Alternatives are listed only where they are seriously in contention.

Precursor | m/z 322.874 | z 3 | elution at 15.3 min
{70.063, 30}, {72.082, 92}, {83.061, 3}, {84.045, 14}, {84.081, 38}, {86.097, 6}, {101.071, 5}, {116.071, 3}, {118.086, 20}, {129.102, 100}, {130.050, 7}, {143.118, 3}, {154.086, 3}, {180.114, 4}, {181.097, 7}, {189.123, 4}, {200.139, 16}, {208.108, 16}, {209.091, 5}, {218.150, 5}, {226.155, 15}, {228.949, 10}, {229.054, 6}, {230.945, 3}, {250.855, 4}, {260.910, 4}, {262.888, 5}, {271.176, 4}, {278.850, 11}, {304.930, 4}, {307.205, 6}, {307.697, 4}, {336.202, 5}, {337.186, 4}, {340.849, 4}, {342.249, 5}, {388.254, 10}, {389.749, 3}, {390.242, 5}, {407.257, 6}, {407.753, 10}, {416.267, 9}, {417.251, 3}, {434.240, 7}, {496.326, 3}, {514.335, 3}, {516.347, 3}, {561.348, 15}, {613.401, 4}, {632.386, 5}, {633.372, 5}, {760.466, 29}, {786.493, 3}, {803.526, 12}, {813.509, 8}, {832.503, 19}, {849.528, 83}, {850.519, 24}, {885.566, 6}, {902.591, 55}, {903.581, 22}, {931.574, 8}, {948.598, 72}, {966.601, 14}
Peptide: QPKPKAKAV
Posterior probability: 0.99
Other possibilities: none
PTMs: none
Elemental formula: C44H79N13O11
Calculated monoisotopic mass: 965.6022 Da
Share of listed intensity explained: 46%
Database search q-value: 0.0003
Organism: Homo sapiens
Identified fragments:
{70.063, 30} [immonium P], {72.082, 92} [immonium V], {83.061, 3} [?], {84.045, 14} [immonium Q-NH3], {84.081, 38} [immonium K-NH3], {86.097, 6} [?], {101.071, 5} [a1], {116.071, 3} [?], {118.086, 20} [y1], {129.102, 100} [?], {130.050, 7} [?], {143.118, 3} [?], {154.086, 3} [?], {180.114, 4} [?], {181.097, 7} [?], {189.123, 4} [y2], {200.139, 16} [?], {208.108, 16} [b2-H2O], {209.091, 5} [b2-NH3], {218.150, 5} [?], {226.155, 15} [?], {228.949, 10} [?], {229.054, 6} [?], {230.945, 3} [?], {250.855, 4} [?], {260.910, 4} [?], {262.888, 5} [?], {271.176, 4} [AKA internal], {278.850, 11} [?], {304.930, 4} [?], {307.205, 6} [y6^2], {307.697, 4} [?], {336.202, 5} [b3-H2O], {337.186, 4} [b3-NH3], {340.849, 4} [?], {342.249, 5} [?], {388.254, 10} [y4], {389.749, 3} [b7^2], {390.242, 5} [?], {407.257, 6} [?], {407.753, 10} [?], {416.267, 9} [b8-H2O^2], {417.251, 3} [?], {434.240, 7} [b4-NH3], {496.326, 3} [PKAKA internal], {514.335, 3} [?], {516.347, 3} [y5], {561.348, 15} [b5-H2O], {613.401, 4} [y6], {632.386, 5} [b6-H2O], {633.372, 5} [b6-NH3], {760.466, 29} [?], {786.493, 3} [?], {803.526, 12} [?], {813.509, 8} [?], {832.503, 19} [b8-NH3], {849.528, 83} [b8], {850.519, 24} [?], {885.566, 6} [?], {902.591, 55} [?], {903.581, 22} [?], {931.574, 8} [?], {948.598, 72} [?], {966.601, 14} [prec]

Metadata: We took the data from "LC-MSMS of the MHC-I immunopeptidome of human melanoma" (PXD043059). The analysed material came from Homo sapiens. The sample: extract: MHC class I immunoprecipitated peptides. The peptides were not produced by a protease digestion step. The mass spectrometer was orbitrap.